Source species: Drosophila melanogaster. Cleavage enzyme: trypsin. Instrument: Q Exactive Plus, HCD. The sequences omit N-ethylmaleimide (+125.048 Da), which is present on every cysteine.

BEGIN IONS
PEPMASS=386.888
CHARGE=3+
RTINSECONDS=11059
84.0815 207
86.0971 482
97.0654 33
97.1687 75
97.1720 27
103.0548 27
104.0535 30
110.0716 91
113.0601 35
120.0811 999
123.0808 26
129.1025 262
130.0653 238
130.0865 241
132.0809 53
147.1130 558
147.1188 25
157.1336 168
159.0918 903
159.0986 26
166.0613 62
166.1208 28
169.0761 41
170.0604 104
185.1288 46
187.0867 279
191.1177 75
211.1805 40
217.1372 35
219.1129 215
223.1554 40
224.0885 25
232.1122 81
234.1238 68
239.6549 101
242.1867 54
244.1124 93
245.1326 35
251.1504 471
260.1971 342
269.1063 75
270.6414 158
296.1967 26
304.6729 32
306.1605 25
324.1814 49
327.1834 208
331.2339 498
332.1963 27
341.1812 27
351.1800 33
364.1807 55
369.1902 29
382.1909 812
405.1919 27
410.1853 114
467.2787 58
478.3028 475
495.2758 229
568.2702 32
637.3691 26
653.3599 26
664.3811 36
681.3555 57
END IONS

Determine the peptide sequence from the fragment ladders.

The precursor appears at m/z 386.888 with charge 3+; its neutral mass is 1157.642 Da.

y ladder as read from the C-terminus, with water plus a proton (19.018) as the base:
y1 147.1130: +128.0952 = K
y2 260.1971: +113.0841 = L/I
y3 331.2339: +71.0368 = A
y4 478.3028: +147.0689 = F
y5 664.3811: +186.0783 = W
Subtracting the last y ion from MH+: 494.27 = an unassigned stretch

The b series goes from the N-terminus, and its starting value is a proton (1.007):
b2 251.1504: +250.1431 = perhaps H + L/I (order unknown)
b3 382.1909: +131.0405 = M
b4 495.2758: +113.0849 = L/I
b5 681.3555: +186.0797 = W

Partial sequence: (250.1431 Da)MLWFALK. Read L as L or I.

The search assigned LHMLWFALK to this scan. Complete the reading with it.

250.1431 Da is LH, whose residues add up to 250.143.
Peptide mass: 1157.642 Da (calculated).

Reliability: confident, 99%
Marked peaks: y1 147.1130, y2 260.1971, y3 331.2339, y3 2+ 166.1208, y4 478.3028, y4 2+ 239.6549, y5 664.3811, b2 251.1504, b3 382.1909, b4 495.2758, b5 681.3555, b5 2+ 341.1812, y1-H2O 129.1025, y1-NH3 130.0865, y2-H2O 242.1867, y5-NH3 2+ 324.1814, b3-H2O 364.1807, a2 223.1554, a4 467.2787, a5 653.3599, internal AL-CO 157.1336, internal AL 185.1288, internal FA-CO 191.1177, internal ML-CO 217.1372, internal FA 219.1129, internal ML 245.1326, internal HM 269.1063, internal FAL 332.1963, internal WFA 405.1919, internal HMLW 568.2702, K-NH3 immonium 84.0815, L/I immonium 86.0971, M immonium 104.0535, H immonium 110.0716, F immonium 120.0811, W immonium 159.0918